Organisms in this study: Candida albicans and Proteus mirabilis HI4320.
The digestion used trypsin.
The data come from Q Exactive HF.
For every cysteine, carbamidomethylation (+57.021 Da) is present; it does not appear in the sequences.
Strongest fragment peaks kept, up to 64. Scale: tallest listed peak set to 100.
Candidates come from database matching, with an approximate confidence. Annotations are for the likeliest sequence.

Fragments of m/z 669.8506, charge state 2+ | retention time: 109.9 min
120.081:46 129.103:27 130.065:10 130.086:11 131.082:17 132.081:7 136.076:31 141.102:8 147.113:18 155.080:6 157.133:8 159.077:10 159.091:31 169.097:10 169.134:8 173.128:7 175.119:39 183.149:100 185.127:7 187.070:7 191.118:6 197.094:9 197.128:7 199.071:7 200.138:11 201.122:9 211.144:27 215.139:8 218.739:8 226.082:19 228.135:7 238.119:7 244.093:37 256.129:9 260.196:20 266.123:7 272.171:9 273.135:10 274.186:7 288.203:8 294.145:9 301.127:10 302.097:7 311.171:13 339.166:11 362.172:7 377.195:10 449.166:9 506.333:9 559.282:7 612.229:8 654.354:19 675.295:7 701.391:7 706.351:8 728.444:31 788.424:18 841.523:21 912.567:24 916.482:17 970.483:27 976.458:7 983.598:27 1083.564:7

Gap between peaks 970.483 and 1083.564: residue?
Observed difference: 113.081. Matching residue: leucine or isoleucine (L/I). Residue mass: 113.084.

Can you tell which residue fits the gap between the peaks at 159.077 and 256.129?
Observed 97.052, residue mass 97.053, matched to proline (P).

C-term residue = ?
K = lysine.

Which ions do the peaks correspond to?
{"147.11": "y1", "260.20": "y2", "506.33": "y4", "970.48": "y8", "1083.56": "y9", "159.08": "b2", "256.13": "b3", "129.10": "y1-H2O", "130.09": "y1-NH3", "238.12": "b3-H2O", "131.08": "a2", "228.14": "a3", "302.10": "internal DAD", "362.17": "internal DFV", "449.17": "internal DADF", "675.30": "internal PIYDAD", "120.08": "imm. F", "136.08": "imm. Y"}

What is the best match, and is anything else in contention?
1. SAPIYDADFVLK (0.99)

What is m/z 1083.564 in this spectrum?
The ion observed at m/z 1083.564 is y9. It represents the last 9 residues (IYDADFVLK), charge 1+.